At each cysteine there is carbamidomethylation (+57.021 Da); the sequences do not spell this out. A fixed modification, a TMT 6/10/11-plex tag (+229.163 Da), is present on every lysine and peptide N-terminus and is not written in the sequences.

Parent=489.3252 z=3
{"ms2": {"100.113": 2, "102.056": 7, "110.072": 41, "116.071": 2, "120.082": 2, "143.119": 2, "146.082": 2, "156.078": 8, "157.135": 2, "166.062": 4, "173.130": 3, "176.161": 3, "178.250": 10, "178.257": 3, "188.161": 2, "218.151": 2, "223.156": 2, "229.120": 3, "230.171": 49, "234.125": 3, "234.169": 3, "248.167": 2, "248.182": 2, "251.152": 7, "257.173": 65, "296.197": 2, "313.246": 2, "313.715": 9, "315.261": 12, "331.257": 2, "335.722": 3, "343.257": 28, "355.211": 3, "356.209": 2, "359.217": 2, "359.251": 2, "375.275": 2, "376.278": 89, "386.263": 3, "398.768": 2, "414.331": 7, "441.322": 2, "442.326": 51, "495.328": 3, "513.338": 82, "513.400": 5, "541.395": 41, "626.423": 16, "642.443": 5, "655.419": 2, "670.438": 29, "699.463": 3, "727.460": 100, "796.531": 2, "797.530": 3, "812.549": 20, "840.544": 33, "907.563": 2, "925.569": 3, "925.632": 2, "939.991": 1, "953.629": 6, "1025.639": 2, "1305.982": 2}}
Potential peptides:
1. LVVEGLLHK - 99%
Error: +7.1 ppm
Matched intensity: 89%
Bonds covered: 8 of 8
Source protein: Peptidase U32 (Dhaf_0229, B8G0M8)
Protein's organism: Desulfitobacterium hafniense
Measured neutral mass: 1464.954 Da
Fragment ions:
immonium E	102.06
immonium H	110.07
int. LH-CO	223.16
int. VE	229.12
intact tag	230.17
int. LH	251.15
y_2^2	257.17
y_3^2	313.72
a_1	315.26
b_1	343.26
y_1-NH3	359.25
y_1	376.28
y_5^2	398.77
a_2	414.33
b_2	442.33
y_2-H2O	495.33
y_2	513.34
a_3	513.40
b_3	541.40
y_3	626.42
a_4	642.44
b_4	670.44
a_5	699.46
b_5	727.46
y_5	796.53
a_6	812.55
b_6	840.54
y_6-H2O	907.56
y_6	925.57
a_7	925.63
b_7	953.63

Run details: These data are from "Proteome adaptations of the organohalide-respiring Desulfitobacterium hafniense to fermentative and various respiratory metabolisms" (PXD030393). Sample: Desulfitobacterium hafniense DCB-2. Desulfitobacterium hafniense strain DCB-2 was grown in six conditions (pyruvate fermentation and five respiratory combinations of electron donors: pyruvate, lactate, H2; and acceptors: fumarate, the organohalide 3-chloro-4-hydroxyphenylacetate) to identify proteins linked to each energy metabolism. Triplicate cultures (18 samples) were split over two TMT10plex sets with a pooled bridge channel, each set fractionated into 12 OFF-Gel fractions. Sample conditions: strain: DCB-2; material: cells; extract: OFF-Gel peptide fraction; fraction: 10. Cleaved with trypsin. Acquired on Orbitrap Fusion Lumos with HCD.